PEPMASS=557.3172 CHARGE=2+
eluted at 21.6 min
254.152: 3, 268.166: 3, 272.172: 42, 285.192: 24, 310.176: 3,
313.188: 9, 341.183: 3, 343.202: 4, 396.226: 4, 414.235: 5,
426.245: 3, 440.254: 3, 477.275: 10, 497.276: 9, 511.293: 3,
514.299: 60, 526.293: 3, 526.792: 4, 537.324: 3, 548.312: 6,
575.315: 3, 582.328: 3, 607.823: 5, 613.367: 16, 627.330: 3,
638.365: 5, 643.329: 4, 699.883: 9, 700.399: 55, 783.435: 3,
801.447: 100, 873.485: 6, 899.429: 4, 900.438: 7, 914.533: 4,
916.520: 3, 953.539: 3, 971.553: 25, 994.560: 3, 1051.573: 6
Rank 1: AAGLTSVPLER
Estimated probability: 99%
Not ruled out: none close
PTMs: none
Monoisotopic mass: 1112.6190 Da
Mass error: +0.8 ppm
Backbone bonds with an ion: 6 of 10
Observed mass: 1112.620 Da
Annotated peaks: 514.299 = y4 | 613.367 = y5 | 700.399 = y6 | 801.447 = y7 | 914.533 = y8 | 971.553 = y9 | 313.188 = b4 | 414.235 = b5 | 497.276 = y4-NH3 | 783.435 = y7-H2O | 953.539 = y9-H2O | 477.275 = y9-H2O++ | 396.226 = b5-H2O | 582.328 = b7-H2O | 285.192 = a4 | 548.312 = precursor-H2O++

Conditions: Organism of origin: Myxococcus xanthus DK 1622. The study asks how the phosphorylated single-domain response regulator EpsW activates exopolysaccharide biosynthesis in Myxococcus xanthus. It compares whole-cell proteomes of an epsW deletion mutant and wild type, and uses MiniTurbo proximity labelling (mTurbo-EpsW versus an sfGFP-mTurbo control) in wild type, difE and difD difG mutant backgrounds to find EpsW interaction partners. Experimental condition: strain: DK1622 background; material: cells. Protease for the digest: trypsin. Peptides were fragmented with HCD and the spectra were recorded on Orbitrap Exploris 480.